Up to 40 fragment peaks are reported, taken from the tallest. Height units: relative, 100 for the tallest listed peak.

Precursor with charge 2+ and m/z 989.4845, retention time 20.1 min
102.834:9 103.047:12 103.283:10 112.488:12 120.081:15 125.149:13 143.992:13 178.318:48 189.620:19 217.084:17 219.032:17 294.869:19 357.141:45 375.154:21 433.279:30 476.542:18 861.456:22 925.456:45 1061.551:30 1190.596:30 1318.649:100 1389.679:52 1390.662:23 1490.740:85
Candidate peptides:
* SASELTAGAEAEAEEVKTGK: 90%
Formula: C81H136N22O35 | Intensity explained: 58% | Backbone bonds with an ion: 7 of 19 | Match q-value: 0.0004 | From protein: Testis-specific Y-encoded-like protein 1 (TSPYL1, Q9H0U9) | Position in protein: 140-159 | Protein's organism: Homo sapiens
Peak identities: int(SE) at 217.084; b4-H2O+ at 357.141; b4+ at 375.154; y4+ at 433.279; y10+ at 1061.551; y11+ at 1190.596; y13+ at 1318.649; y14+ at 1389.679; y15+ at 1490.740

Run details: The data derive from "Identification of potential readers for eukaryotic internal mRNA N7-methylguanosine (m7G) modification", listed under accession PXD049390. Origin (species): Homo sapiens. Streptavidin bead pull-downs eluted in LDS buffer, short SDS-PAGE cut into 10 bands, in-gel trypsin digestion; nanoLC-MS/MS (NanoAcquity, Luna C18) on Orbitrap Fusion Lumos, data-dependent acquisition. The sample: strain: HepG2; material: cell lysate; extract: biotinylated RNA probe streptavidin pull-down; fraction: gel band 05. The proteins had been digested by trypsin. The mass spectrometer used for acquisition was Orbitrap Fusion Lumos.